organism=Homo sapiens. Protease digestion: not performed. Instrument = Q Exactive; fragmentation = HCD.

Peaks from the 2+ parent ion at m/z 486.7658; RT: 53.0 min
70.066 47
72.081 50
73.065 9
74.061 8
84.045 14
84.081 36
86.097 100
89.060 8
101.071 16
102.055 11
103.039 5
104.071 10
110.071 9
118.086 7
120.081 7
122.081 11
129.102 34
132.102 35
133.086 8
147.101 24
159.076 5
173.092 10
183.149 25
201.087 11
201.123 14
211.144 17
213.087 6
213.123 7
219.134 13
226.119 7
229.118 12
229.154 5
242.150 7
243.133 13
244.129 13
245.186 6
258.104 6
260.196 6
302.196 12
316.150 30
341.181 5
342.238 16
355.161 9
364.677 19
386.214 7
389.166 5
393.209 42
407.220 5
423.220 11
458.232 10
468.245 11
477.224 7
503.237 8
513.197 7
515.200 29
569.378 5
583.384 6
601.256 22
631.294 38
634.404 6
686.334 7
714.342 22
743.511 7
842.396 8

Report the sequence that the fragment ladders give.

Precursor m/z = 486.7658, charge = 2+, neutral mass = 971.517 Da.

From a start of water plus a proton (19.018), the y ions read from the C-terminal end:
y1 132.102: +113.084 = L/I
y2 245.186: +113.084 = L/I
y3 342.238: +97.052 = P
y5 583.384: +241.146 = a gap (could be L/I + Q, in either order)
Difference between MH+ and the last y ion: 389.14 = an unresolved gap

b series from the N-terminal end, starting value H+ (1.007):
b? 503.237: +502.230 = an unresolved gap
b? 631.294: +128.057 = Q
From: last b ion; to: whole peptide (MH+ - H2O); difference: 323.22 = an unresolved gap

Between the cleavages of b 503.237 and y 583.384, by the precursor mass: 113.09 = L/I

Result: <389.14>LQPLL, incomplete where a mass is shown. L stands for leucine or isoleucine, which have the same mass.

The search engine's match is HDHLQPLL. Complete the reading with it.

389.14: HDH, 389.145 by calculation
The peptide's calculated mass is 971.519 Da.

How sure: very likely
Annotation: y1 +L at 132.102; y2 +L at 245.186; y3 +P at 342.238; y5 +LQ at 583.384; b4 at 503.237; b5 +Q at 631.294; b5 2+ at 316.150; b6 2+ +P at 364.677; imm P at 70.066; imm Q-NH3 at 84.045; imm L/I at 86.097; imm Q at 101.071; imm H at 110.071